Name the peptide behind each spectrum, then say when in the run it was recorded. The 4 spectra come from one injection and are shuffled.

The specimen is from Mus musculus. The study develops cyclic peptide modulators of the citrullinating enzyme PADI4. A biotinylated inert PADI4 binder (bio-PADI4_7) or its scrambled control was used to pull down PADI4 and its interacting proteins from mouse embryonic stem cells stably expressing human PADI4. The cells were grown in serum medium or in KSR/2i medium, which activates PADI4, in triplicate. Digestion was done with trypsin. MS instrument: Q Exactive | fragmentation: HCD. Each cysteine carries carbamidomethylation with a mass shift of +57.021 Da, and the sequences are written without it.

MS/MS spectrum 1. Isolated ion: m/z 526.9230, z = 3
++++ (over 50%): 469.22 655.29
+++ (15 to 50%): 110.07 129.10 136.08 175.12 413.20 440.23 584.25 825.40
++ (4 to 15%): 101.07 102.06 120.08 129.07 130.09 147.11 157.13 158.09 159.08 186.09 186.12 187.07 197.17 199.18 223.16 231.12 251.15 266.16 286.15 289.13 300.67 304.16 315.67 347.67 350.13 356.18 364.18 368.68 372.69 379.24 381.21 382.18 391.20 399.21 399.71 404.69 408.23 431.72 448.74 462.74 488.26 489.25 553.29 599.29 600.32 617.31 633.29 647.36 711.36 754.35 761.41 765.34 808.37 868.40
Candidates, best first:
#1 KHIM[+15.9949]GQNVADYMR [0.99]
Fragment matches: y_1 at 175.12, y_3 at 469.22, y_4 at 584.25, y_5 at 655.29, y_6 at 754.35, y_7 at 868.40, b_2 at 266.16, b_3 at 379.24, b_6 at 711.36, b_6(2+) at 356.18, b_7 at 825.40, b_7(2+) at 413.20, b_8(2+) at 462.74, y_1-NH3 at 158.09, y_2-NH3 at 289.13, b_6-CH4SO at 647.36, b_6-NH3(2+) at 347.67, b_7-CH4SO at 761.41, b_7-NH3 at 808.37, b_7-NH3(2+) at 404.69, b_9-H2O(2+) at 489.25, internal AD-CO at 159.08, internal GQ at 186.09, internal AD at 187.07, internal HI-CO at 223.16, internal HI at 251.15, internal ADY at 350.13, imm. Q at 101.07, imm. H at 110.07, imm. Y at 136.08
RT (min): 38.0

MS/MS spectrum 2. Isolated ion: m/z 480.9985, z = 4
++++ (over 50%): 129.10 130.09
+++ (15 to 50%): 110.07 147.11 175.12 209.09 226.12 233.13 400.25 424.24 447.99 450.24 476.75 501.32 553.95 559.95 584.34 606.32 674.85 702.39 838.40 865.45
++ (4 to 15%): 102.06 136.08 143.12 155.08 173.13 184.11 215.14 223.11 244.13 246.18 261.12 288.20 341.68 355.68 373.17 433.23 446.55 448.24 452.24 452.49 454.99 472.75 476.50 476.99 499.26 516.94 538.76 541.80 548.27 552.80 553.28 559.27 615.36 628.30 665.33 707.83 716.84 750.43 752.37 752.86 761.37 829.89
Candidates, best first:
#1 DKESLHENLRDPSPGVK [0.99]
Fragment matches: y_1 at 147.11, y_2 at 246.18, y_4 at 400.25, y_6 at 584.34, y_10(2+) at 541.80, y_11(2+) at 606.32, y_12(2+) at 674.85, y_12(3+) at 450.24, y_14(3+) at 516.94, y_15(3+) at 559.95, y_16(4+) at 452.24, b_2 at 244.13, b_3 at 373.17, b_6(2+) at 355.68, b_11(3+) at 446.55, b_13(2+) at 761.37, b_15(2+) at 838.40, b_15(3+) at 559.27, y_1-H2O at 129.10, y_1-NH3 at 130.09, b_2-H2O at 226.12, b_13-H2O(2+) at 752.37, b_13-NH3(2+) at 752.86, b_15-NH3(2+) at 829.89, precursor-H2O(4+) at 476.50, precursor-NH3(4+) at 476.75, internal PG at 155.08, internal NLRD at 499.26, imm. E at 102.06, imm. H at 110.07, y_16(4+) 13C at 452.49, precursor-NH3(4+) 13C at 476.99
RT (min): 34.0

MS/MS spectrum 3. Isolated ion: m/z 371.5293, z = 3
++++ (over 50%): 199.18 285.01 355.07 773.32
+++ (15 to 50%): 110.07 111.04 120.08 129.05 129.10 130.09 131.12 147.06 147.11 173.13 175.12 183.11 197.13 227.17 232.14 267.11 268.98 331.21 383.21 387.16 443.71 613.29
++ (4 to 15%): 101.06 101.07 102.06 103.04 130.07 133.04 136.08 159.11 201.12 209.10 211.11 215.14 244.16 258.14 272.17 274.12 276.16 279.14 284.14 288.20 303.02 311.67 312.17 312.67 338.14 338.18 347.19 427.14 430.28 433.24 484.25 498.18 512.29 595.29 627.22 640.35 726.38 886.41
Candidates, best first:
#1 LLLCEHAEK [0.99]
Fragment matches: y_1 at 147.11, y_2 at 276.16, y_3 at 347.19, y_4 at 484.25, y_5 at 613.29, y_6 at 773.32, y_6(2+) at 387.16, y_7 at 886.41, y_7(2+) at 443.71, b_2 at 227.17, y_1-H2O at 129.10, y_1-NH3 at 130.09, y_2-H2O at 258.14, y_5-H2O at 595.29, a_2 at 199.18, internal EHA at 338.14, internal CEH at 427.14, internal CEHA at 498.18, imm. E at 102.06, imm. H at 110.07, imm. C(cam) at 133.04
RT (min): 36.3

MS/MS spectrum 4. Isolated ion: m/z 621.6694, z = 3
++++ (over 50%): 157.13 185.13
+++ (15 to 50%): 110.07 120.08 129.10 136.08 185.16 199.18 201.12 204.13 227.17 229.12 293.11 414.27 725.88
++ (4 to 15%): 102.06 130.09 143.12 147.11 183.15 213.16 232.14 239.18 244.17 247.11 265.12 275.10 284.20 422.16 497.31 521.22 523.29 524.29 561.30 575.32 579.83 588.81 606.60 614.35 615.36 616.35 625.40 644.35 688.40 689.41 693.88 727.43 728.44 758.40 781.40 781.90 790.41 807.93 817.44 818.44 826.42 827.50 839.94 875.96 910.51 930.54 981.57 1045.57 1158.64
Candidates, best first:
#1 ALVEYEIDLQKM[+15.9949]PLGK [0.99]
Fragment matches: y_1 at 147.11, y_2 at 204.13, y_4 at 414.27, y_5 at 561.30, y_6 at 689.41, y_8 at 930.54, y_9 at 1045.57, y_9(2+) at 523.29, y_10 at 1158.64, y_10(2+) at 579.83, y_11(2+) at 644.35, y_12(2+) at 725.88, y_13(2+) at 790.41, y_14(2+) at 839.94, b_2 at 185.13, b_3 at 284.20, b_7 at 818.44, y_1-H2O at 129.10, y_1-NH3 at 130.09, y_5-CH4SO at 497.31, y_6-CH4SO at 625.40, y_9-CH4SO at 981.57, y_12-CH4SO(2+) at 693.88, y_13-H2O(2+) at 781.40, y_13-NH3(2+) at 781.90, a_2 at 157.13, internal LV-CO at 185.16, internal VE-CO at 201.12, internal LV at 213.16, internal VE at 229.12, internal EY-CO at 265.12, internal EY-H2O at 275.10, internal EY at 293.11, internal EYE at 422.16, internal VEYE at 521.22, imm. E at 102.06, imm. Y at 136.08
RT (min): 53.7